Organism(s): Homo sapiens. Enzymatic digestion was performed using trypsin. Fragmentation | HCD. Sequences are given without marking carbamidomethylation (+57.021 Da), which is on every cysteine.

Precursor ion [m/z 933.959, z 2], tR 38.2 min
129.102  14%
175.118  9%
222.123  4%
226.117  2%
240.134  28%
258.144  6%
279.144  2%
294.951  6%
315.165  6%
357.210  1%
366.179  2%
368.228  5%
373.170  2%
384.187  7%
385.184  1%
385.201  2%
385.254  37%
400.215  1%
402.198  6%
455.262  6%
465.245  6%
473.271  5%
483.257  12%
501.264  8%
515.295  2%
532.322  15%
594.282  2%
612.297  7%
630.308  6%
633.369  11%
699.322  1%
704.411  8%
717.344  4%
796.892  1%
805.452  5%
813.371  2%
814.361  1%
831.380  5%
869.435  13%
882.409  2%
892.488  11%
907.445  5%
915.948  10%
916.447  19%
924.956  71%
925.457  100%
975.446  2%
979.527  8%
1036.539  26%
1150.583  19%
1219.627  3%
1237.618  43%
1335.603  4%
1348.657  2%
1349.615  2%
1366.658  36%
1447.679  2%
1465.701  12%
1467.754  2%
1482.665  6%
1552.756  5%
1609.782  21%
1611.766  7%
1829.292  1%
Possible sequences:
* EKGSVESNGSSTATFPLR (confident)
Elemental formula: C78H127N23O30 | Share of listed intensity explained: 83% | Protein's organism: Homo sapiens | Precursor neutral mass: 1865.903 Da | Residues the ladder does not order: P16-L17
Peak identities: {"175.118": "y1", "240.134": "b2-H2O", "258.144": "b2", "315.165": "b3", "368.228": "y3-NH3", "373.170": "int(GSVE)", "384.187": "b4-H2O", "385.254": "y3", "402.198": "b4", "473.271": "a5", "483.257": "b5-H2O", "501.264": "b5", "515.295": "y4-NH3", "532.322": "y4", "612.297": "b6-H2O", "630.308": "b6", "633.369": "y5", "699.322": "b7-H2O", "704.411": "y6", "717.344": "b7", "805.452": "y7", "813.371": "b8-H2O", "814.361": "b8-NH3", "831.380": "b8", "869.435": "y17²⁺", "892.488": "y8", "924.956": "prec-H2O²⁺", "925.457": "prec-NH3²⁺", "979.527": "y9", "1036.539": "y10", "1150.583": "y11", "1237.618": "y12", "1335.603": "b14", "1348.657": "y13-H2O", "1366.658": "y13", "1482.665": "b15", "1552.756": "y15", "1609.782": "y16"}